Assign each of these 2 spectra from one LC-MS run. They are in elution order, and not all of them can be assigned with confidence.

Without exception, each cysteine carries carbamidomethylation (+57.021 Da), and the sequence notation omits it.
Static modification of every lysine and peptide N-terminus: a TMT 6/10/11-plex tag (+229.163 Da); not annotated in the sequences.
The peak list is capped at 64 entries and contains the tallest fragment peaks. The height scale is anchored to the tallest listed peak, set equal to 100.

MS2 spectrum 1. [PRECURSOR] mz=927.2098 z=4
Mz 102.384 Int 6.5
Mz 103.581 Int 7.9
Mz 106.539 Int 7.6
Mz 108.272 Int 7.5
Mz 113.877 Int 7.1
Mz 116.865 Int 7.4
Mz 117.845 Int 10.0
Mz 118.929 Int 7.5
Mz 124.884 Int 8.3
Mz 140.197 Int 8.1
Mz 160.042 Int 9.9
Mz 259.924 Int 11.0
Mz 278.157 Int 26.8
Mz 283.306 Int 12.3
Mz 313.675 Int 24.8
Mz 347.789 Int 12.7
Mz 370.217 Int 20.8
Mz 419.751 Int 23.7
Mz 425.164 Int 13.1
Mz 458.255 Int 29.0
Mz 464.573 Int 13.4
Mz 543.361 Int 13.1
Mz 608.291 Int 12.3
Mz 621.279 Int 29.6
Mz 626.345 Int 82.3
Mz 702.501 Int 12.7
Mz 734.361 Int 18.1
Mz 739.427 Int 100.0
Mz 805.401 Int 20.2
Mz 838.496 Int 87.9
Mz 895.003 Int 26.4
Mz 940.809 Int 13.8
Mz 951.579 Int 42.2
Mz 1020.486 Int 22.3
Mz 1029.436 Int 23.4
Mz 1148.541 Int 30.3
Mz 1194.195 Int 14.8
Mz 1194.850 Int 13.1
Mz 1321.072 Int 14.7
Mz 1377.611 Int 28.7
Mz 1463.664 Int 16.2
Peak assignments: none
Likeliest peptide: no reliable match

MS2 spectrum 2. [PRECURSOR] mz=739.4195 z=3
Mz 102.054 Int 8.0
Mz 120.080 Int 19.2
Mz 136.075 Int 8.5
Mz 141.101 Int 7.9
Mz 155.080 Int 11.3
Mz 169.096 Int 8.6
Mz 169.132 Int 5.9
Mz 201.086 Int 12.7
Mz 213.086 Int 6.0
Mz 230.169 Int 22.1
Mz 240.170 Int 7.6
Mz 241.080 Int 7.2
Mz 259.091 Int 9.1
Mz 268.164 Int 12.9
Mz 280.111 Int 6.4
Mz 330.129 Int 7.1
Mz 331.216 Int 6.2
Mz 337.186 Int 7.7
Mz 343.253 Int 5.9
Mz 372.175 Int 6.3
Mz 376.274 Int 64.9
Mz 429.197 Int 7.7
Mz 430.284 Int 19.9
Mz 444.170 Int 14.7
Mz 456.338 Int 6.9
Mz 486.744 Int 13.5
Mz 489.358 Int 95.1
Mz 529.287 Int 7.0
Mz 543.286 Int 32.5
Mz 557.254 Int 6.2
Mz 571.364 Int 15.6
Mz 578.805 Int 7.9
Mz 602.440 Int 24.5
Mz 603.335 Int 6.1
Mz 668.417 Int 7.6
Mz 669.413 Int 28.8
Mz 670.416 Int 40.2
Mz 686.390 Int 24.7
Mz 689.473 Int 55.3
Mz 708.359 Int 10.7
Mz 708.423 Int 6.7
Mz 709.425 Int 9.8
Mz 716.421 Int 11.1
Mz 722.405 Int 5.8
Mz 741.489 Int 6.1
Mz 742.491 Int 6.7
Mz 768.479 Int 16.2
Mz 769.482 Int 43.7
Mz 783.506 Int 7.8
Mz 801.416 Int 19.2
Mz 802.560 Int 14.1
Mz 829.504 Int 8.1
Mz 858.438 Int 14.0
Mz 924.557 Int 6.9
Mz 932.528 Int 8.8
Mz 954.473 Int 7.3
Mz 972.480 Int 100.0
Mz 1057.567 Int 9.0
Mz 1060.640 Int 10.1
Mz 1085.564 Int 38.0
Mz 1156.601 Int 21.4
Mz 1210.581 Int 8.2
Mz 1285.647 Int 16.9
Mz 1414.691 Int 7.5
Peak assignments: none
Likeliest peptide: none found

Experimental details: Sample origin: Felis catus. The sample: material: kidney cortex. For digestion, trypsin was used. MS/MS acquired on Orbitrap Fusion Lumos.